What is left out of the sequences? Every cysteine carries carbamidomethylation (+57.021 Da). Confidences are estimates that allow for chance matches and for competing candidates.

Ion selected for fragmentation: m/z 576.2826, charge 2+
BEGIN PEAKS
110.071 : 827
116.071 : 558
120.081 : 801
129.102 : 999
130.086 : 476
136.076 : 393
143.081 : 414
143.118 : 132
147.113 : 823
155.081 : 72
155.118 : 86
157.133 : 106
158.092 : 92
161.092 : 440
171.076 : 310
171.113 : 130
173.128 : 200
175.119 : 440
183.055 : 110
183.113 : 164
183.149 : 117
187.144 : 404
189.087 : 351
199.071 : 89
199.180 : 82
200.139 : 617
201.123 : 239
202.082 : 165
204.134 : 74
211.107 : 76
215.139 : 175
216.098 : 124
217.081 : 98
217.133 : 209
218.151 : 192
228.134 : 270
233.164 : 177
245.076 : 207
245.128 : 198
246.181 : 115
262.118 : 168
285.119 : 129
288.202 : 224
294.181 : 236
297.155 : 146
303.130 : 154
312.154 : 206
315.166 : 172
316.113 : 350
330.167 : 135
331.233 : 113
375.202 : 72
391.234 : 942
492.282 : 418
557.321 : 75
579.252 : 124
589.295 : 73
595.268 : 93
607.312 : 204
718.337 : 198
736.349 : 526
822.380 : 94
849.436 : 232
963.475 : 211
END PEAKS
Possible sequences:
- STNIEDTPFK (0.99)
PTMs: none; Formula: C50H78N12O19; Calculated mass: 1150.5506 Da; Precursor mass error: +0.0 ppm; Intensity explained: 45%; Backbone bonds with an ion: 8 of 9; Precursor neutral mass: 1150.551 Da
Fragment matches:
  120.081 imm(F)
  129.102 y1-H2O
  130.086 y1-NH3
  147.113 y1
  161.092 a2
  171.076 b2-H2O
  189.087 b2
  285.119 b3-H2O
  294.181 y2
  303.130 b3
  391.234 y3
  492.282 y4
  589.295 y5-H2O
  607.312 y5
  718.337 y6-H2O
  736.349 y6
  849.436 y7
  963.475 y8

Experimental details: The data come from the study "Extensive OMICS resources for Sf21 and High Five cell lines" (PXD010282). The study's record names Spodoptera frugiperda and Trichoplusia ni. Recorded for this sample: strain: Sf21; material: cells; extract: tryptic peptides, high pH reversed-phase prefractionated; method: MaxQuant Andromeda peak list, HCD FTMS. Protease used: trypsin. Fragment peaks have been charge-reduced to 1+ wherever their charge could be determined.